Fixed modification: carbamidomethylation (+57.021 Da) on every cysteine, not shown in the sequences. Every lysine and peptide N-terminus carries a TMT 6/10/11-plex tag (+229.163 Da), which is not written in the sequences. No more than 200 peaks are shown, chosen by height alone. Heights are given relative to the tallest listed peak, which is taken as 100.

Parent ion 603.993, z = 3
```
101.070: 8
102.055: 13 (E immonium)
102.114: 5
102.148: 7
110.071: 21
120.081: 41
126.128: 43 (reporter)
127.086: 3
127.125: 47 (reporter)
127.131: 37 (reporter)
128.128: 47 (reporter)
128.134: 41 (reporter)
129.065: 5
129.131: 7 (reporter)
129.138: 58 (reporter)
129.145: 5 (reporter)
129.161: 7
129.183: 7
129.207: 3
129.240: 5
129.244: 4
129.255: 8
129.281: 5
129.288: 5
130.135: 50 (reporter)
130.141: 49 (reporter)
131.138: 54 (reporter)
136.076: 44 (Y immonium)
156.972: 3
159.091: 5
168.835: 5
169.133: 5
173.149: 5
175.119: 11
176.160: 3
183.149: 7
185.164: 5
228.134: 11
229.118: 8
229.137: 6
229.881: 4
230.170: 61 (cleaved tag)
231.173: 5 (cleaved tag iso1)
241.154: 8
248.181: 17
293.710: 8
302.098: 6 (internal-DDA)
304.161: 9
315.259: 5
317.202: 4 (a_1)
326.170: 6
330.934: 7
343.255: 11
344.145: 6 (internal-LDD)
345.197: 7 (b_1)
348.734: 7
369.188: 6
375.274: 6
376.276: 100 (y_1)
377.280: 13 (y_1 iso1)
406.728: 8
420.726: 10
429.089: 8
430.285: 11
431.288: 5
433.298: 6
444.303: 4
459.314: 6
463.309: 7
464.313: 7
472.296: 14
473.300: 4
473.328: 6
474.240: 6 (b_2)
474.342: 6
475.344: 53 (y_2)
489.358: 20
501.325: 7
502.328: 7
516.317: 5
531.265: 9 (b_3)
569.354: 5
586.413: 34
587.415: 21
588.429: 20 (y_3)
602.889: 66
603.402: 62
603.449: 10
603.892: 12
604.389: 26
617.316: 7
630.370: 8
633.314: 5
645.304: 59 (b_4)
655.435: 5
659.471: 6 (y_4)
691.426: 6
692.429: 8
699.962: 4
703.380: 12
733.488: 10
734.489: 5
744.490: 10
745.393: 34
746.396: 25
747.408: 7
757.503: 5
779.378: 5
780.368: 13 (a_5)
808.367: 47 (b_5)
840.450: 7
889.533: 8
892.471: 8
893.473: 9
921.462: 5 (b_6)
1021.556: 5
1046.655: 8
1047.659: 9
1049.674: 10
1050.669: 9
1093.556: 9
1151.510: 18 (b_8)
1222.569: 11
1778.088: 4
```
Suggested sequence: DEGNYLDDALVK, 99%
Modifications: only the fixed ones | Elemental formula: C74[13C]8H130N16[15N]2O27 | Calculated mass: 1808.9562 Da | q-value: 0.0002 | From protein: Annexin (Anxa4, A6IAZ2)

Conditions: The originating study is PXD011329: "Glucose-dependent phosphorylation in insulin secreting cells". The sample under study is from Rattus norvegicus. Conditions of this sample: strain: INS-1E; material: cell lysate; medium: Krebs-Ringer bicarbonate HEPES buffer; multiplexed conditions: high glucose 16.7 mM and low glucose 2.5 mM at 5, 30 and 60 min. The protein sample was treated with trypsin for digestion. The experiment used LTQ Orbitrap Elite as its mass spectrometer.